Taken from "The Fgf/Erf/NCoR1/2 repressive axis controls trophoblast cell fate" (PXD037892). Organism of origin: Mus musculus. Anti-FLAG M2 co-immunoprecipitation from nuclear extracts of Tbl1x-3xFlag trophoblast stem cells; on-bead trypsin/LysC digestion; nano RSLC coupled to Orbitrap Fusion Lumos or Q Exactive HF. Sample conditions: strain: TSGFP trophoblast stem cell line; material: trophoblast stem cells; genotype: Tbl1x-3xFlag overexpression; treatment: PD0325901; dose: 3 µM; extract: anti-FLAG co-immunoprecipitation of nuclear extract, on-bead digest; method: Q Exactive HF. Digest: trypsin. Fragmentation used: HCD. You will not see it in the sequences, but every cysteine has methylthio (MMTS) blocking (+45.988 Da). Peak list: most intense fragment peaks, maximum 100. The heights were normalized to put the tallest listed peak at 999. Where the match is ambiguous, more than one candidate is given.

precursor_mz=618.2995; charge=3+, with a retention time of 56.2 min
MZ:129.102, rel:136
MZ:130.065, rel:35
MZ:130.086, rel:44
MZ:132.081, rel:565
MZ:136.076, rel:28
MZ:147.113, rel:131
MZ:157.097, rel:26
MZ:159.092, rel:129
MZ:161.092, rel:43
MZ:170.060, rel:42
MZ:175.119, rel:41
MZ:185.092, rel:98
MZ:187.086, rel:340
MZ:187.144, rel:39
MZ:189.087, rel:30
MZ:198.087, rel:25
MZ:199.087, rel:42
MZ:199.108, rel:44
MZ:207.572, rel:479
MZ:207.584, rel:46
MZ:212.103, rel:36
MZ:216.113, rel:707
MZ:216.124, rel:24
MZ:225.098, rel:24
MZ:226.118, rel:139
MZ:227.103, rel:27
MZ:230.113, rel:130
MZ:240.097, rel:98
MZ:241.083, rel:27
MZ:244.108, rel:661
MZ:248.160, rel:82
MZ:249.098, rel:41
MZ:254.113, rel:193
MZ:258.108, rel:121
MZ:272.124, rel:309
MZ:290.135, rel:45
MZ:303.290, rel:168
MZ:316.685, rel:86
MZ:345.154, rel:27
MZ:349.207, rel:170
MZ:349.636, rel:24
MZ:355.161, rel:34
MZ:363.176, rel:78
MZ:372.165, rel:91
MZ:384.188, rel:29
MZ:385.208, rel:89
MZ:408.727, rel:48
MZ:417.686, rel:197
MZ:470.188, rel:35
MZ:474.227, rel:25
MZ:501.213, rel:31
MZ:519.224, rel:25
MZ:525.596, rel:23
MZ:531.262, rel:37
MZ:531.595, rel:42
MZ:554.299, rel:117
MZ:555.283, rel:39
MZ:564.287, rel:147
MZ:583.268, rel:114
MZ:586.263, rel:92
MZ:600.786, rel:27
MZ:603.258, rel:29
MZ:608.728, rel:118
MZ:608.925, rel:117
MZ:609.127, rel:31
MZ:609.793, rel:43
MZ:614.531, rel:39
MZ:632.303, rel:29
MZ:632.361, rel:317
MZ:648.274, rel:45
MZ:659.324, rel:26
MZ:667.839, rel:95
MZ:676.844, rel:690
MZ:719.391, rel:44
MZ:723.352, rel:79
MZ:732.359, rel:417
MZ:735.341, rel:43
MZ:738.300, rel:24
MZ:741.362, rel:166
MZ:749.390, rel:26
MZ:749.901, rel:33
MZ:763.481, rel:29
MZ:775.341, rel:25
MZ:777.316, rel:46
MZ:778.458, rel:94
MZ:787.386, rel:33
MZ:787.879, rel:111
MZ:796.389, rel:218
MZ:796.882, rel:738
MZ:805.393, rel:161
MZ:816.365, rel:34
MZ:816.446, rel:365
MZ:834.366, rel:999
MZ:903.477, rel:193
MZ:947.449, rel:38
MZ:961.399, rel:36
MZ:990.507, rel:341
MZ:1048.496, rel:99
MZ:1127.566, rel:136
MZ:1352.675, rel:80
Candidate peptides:
* GWQEPQHSSPSPSVTTK - 99%
Modifications: none
Theoretical neutral mass: 1851.8751 Da
Precursor error: +0.8 ppm
Share of listed intensity explained: 61%
Protein's organism: Mus musculus
Neutral mass: 1851.877 Da
Peak identities:
y1-H2O: 129.10
y1-NH3: 130.09
y1: 147.11
internal-SP-CO: 157.10
imm. W: 159.09
internal-SP: 185.09
internal-EP-CO: 199.11
a2: 216.11
internal-HS: 225.10
internal-PQ: 226.12
internal-EP: 227.10
internal-QE-CO: 230.11
internal-QE-H2O: 240.10
b2: 244.11
y2: 248.16
internal-SSP-H2O: 254.11
internal-QE: 258.11
internal-SSP: 272.12
y6++: 316.69
y3: 349.21
internal-QEP: 355.16
internal-PQH: 363.18
b3: 372.17
internal-PSVT: 385.21
y8++: 408.73
b4: 501.21
b9++: 519.22
y11-H2O++: 555.28
y11++: 564.29
y6: 632.36
y13-H2O++: 667.84
y13++: 676.84
y7: 719.39
y14-H2O++: 732.36
y14++: 741.36
y15-H2O++: 796.39
y15-NH3++: 796.88
y15++: 805.39
y8: 816.45
y9: 903.48
y10: 990.51
y11: 1127.57
y13: 1352.68